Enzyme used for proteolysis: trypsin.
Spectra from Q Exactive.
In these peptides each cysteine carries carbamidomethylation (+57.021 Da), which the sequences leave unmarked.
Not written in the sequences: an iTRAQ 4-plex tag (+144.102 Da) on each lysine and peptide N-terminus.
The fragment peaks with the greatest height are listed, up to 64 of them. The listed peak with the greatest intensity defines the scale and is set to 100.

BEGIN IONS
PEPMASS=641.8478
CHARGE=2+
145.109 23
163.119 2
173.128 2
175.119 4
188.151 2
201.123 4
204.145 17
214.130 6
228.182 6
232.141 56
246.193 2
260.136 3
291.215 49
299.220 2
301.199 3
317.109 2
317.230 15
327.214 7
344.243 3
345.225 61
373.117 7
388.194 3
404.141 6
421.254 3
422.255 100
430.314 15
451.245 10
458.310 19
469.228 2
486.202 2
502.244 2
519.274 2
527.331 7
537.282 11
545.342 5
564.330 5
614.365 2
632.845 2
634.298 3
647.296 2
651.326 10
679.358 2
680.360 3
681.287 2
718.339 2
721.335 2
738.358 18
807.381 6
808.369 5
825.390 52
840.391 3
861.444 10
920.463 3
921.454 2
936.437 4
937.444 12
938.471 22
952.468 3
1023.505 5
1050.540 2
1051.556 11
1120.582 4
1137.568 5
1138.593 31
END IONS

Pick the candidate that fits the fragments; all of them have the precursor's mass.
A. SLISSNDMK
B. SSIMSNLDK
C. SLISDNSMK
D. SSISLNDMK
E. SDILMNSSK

Which one? A, SLISSNDMK. Per candidate, the matched b and y ions number 13 for A, 3 for B, 11 for C, 7 for D and 3 for E.

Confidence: high
Fragment annotation: tag ion = 145.109, int(IS-CO) = 173.128, int(IS) = 201.123, a1 = 204.145, b1 = 232.141, y1 = 291.215, int(SND) = 317.109, a2 = 317.230, b2-H2O = 327.214, b2 = 345.225, int(SSND) = 404.141, y2 = 422.255, a3 = 430.314, b3 = 458.310, y3-H2O = 519.274, b4-H2O = 527.331, y3 = 537.282, b4 = 545.342, b5-H2O = 614.365, p-H2O 2+ = 632.845, y4-NH3 = 634.298, y4 = 651.326, y5-NH3 = 721.335, y5 = 738.358, y6-H2O = 807.381, y6-NH3 = 808.369, y6 = 825.390, b7 = 861.444, y7-H2O = 920.463, y7-NH3 = 921.454, y7 = 938.471, y8 = 1051.556